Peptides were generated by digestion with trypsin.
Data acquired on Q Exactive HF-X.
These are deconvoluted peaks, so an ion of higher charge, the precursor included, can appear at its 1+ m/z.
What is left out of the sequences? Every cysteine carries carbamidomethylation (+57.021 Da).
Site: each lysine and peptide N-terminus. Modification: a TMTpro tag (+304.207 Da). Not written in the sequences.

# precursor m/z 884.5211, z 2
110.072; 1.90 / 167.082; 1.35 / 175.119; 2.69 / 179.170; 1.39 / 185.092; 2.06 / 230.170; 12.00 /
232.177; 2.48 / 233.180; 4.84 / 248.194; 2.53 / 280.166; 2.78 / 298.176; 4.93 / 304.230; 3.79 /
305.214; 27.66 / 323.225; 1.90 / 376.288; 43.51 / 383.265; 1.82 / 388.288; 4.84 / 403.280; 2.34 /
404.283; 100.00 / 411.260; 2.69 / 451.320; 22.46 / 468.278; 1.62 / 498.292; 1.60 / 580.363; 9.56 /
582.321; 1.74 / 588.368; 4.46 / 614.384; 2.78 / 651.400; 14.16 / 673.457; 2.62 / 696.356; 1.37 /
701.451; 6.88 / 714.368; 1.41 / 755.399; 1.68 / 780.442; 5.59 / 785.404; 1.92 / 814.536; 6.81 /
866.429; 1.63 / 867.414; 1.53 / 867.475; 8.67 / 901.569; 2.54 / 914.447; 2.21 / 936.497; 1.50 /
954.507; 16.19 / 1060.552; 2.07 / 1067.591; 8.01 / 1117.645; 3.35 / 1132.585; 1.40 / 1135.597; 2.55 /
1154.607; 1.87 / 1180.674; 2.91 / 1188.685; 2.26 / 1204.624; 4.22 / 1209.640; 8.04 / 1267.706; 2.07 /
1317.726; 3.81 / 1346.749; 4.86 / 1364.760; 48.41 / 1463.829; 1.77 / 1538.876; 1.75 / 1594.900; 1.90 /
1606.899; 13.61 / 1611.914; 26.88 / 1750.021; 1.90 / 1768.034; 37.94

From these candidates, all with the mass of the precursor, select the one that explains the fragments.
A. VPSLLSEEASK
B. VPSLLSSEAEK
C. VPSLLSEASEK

Final answer: B, VPSLLSSEAEK.

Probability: 0.99
Marked peaks: 167.082 is int. PS-H2O; 185.092 is int. PS; 280.166 is int. PSL-H2O; 298.176 is int. PSL; 305.214 is intact tag; 376.288 is a1; 404.283 is b1; 411.260 is int. PSLL; 451.320 is y1; 498.292 is int. PSLLS; 580.363 is y2; 588.368 is b3; 651.400 is y3; 673.457 is a4; 701.451 is b4; 780.442 is y4; 814.536 is b5; 867.475 is y5; 901.569 is b6; 936.497 is y6-H2O; 954.507 is y6; 1067.591 is y7; 1117.645 is b8; 1180.674 is y8; 1188.685 is b9; 1267.706 is y9; 1317.726 is b10; 1346.749 is y10-H2O; 1364.760 is y10; 1768.034 is prec